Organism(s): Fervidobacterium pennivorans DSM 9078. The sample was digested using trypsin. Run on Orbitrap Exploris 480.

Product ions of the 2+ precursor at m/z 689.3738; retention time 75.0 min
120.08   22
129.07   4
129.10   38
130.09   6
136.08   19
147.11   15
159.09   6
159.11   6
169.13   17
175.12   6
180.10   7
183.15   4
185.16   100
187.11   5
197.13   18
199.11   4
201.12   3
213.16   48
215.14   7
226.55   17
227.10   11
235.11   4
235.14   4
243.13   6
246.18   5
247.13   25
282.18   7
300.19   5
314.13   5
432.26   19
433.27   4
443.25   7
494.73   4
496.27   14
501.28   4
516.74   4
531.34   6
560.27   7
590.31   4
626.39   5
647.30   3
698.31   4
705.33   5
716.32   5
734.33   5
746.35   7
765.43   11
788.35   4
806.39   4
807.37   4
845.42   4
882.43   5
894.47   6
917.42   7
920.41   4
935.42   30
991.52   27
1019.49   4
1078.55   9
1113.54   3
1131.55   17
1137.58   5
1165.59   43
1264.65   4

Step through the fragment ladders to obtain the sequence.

Precursor at m/z 689.3738 and 2+, hence neutral mass 1376.733 Da.

y ladder as read from the C-terminus, with water plus a proton (19.018) as the base:
y1 147.11: +128.09 = K
y2 246.18: +99.07 = V
y3 432.26: +186.08 = W
y 765.43: +333.17 = residues left unassigned
y 894.47: +129.04 = E
y 991.52: +97.05 = P
y 1078.55: +87.03 = S
y 1165.59: +87.04 = S
y 1264.65: +99.06 = V
From the final y ion to the whole peptide (MH+): 113.09 = L/I

Stepping through the b ions from the N-terminus, beginning from a proton (1.007):
b2 213.16: +212.15 = a gap that could be L/I + V
b3 300.19: +87.03 = S

Reading, N- to C-terminus: LVSSPE{333.17}WVK (unresolved stretches are given as masses). Read L as L or I.

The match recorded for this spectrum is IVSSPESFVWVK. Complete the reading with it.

- SFV: calculated 333.169, observed 333.17
Its calculated mass is 1376.734 Da, and the precursor gives 1376.733.

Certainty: 0.99
Ion assignments:
y(1): 147.11
y(2): 246.18
y(3): 432.26
y(6): 765.43
y(7): 894.47
y(8): 991.52
y(8) 2+: 496.27
y(9): 1078.55
y(10): 1165.59
y(11): 1264.65
b(2): 213.16
b(3): 300.19
y(1)-H2O: 129.10
y(1)-NH3: 130.09
b(3)-H2O: 282.18
a(2): 185.16
int. VS-CO: 159.11
int. VS: 187.11
int. PE-CO: 199.11
int. PE: 227.10
int. SF: 235.11
int. SPE: 314.13
int. PESFV: 560.27
int. PESFVW: 746.35
Imm-F: 120.08
Imm-W: 159.09